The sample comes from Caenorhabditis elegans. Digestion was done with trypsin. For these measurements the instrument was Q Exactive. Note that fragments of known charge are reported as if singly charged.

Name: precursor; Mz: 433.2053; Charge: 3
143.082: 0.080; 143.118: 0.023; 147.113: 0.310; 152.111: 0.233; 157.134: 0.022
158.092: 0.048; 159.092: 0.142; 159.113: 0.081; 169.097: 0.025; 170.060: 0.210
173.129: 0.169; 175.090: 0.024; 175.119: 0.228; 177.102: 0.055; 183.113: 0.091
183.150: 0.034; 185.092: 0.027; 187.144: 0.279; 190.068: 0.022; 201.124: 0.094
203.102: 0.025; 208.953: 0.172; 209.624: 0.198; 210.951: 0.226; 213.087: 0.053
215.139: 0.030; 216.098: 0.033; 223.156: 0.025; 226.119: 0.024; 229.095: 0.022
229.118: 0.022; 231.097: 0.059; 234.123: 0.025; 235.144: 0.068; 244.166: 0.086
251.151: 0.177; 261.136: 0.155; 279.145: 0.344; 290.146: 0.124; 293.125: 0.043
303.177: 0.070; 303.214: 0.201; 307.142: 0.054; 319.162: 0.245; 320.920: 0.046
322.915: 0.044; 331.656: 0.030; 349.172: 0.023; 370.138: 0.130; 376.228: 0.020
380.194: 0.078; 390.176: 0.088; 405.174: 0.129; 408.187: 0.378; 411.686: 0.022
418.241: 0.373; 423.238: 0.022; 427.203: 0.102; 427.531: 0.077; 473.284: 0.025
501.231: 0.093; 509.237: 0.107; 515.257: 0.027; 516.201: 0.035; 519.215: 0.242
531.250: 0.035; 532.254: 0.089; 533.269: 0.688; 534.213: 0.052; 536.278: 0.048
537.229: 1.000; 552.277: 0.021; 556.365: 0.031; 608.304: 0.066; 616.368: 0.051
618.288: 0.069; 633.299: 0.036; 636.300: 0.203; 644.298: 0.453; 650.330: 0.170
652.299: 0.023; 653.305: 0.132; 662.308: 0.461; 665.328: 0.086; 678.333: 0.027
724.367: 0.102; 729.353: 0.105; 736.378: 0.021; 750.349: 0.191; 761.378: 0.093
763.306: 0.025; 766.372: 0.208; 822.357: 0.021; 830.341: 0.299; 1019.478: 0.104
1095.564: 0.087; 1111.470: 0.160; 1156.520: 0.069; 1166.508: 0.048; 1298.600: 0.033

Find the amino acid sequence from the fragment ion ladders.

Charge 3+ and m/z 433.2053 put the neutral mass of the precursor at 1296.594 Da.

Stepping through the y ions from the C-terminus, beginning from water plus a proton (19.018):
y1 147.113: +128.095 = K
y2 303.214: +156.101 = R
y3 418.241: +115.027 = D
y4 533.269: +115.028 = D
y5 662.308: +129.039 = E
y6 761.378: +99.070 = V
y 1156.520: +395.142 = a stretch of undetermined residues
MH+ minus the last y ion: 141.08 = L/I with the terminal +27.99

b ions read from the N-terminal end; the starting point is a proton (1.007):
b 279.145: +278.138 = a stretch of undetermined residues
b 408.187: +129.042 = E
b 537.229: +129.042 = E
b 636.300: +99.071 = V

Between the cleavages of b 279.145 and y 1156.520, by the precursor mass: 137.06 = H

So the match is (+27.99)-LHEEVEDDRK, and its mass works out to 1296.595 Da. Telling L from I takes more than these masses.

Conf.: very likely, 90%
Explained peaks:
147.113 → y(1)
303.214 → y(2)
152.111 → y(2)^2+
418.241 → y(3)
209.624 → y(3)^2+
533.269 → y(4)
662.308 → y(5)
331.656 → y(5)^2+
761.378 → y(6)
1156.520 → y(9)
279.145 → b(2)
408.187 → b(3)
537.229 → b(4)
636.300 → b(5)
515.257 → y(4)-18
644.298 → y(5)-18
501.231 → y(8)-18^2+
261.136 → b(2)-18
390.176 → b(3)-18
519.215 → b(4)-18
618.288 → b(5)-18
251.151 → a(2)
380.194 → a(3)
509.237 → a(4)
608.304 → a(5)
427.203 → prec-18^3+
427.531 → prec-17^3+
201.124 → int EV-28
229.118 → int EV
516.201 → int EDDR